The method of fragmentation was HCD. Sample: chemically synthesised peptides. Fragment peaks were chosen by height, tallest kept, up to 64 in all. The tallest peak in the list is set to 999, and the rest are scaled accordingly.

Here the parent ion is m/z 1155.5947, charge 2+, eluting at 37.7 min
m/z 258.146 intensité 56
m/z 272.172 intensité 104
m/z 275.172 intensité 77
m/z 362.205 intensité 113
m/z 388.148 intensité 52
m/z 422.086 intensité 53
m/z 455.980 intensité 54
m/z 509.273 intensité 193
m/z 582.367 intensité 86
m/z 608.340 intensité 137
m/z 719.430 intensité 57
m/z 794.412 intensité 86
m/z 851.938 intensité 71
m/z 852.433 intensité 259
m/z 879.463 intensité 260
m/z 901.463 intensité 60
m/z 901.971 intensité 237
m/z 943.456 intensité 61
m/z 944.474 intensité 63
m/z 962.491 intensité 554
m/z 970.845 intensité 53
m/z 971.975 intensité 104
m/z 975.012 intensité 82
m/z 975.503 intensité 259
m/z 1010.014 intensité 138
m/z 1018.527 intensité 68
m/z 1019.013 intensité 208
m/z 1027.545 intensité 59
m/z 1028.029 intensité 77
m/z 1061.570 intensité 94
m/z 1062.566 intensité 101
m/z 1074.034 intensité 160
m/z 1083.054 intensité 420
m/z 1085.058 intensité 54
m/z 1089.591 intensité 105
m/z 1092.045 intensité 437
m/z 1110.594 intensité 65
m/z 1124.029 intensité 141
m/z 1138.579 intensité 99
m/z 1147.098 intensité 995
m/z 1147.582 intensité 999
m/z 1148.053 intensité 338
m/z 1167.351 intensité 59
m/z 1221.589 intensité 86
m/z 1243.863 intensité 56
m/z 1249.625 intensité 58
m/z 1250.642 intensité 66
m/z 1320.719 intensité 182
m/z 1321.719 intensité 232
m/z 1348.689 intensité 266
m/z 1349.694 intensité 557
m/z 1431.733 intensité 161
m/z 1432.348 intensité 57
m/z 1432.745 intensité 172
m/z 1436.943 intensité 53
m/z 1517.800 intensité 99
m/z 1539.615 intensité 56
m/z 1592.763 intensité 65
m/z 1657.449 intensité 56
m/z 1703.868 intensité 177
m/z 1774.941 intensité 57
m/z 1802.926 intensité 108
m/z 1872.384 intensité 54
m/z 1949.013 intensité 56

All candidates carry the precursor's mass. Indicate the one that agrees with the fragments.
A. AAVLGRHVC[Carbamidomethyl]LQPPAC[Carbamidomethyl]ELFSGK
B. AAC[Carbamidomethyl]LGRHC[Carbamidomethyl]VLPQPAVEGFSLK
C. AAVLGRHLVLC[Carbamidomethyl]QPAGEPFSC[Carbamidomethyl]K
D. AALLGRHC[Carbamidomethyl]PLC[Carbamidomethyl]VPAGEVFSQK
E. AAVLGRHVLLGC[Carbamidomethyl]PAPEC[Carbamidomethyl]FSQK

Answer: D
Matches (b and y ions) = 0 for A, 1 for B, 0 for C, 21 for D and 7 for E.

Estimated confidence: confident
Identified fragments: {"y2-NH3": 258.146, "y2": 275.172, "y3": 362.205, "y4": 509.273, "b6": 582.367, "y5": 608.340, "b7": 719.430, "y7": 794.412, "b16++": 851.938, "b8": 879.463, "b17++": 901.463, "y9-H2O": 944.474, "y9": 962.491, "b18++": 975.012, "b19-NH3++": 1010.014, "b19++": 1018.527, "y18-H2O++": 1019.013, "y18++": 1028.029, "y10": 1061.570, "y10 13C": 1062.566, "b20-NH3++": 1074.034, "b10": 1089.591, "parent-NH3++": 1147.098, "y11": 1221.589, "b11": 1249.625, "b12": 1348.689, "y13": 1431.733, "y13 13C": 1432.745, "b18": 1949.013}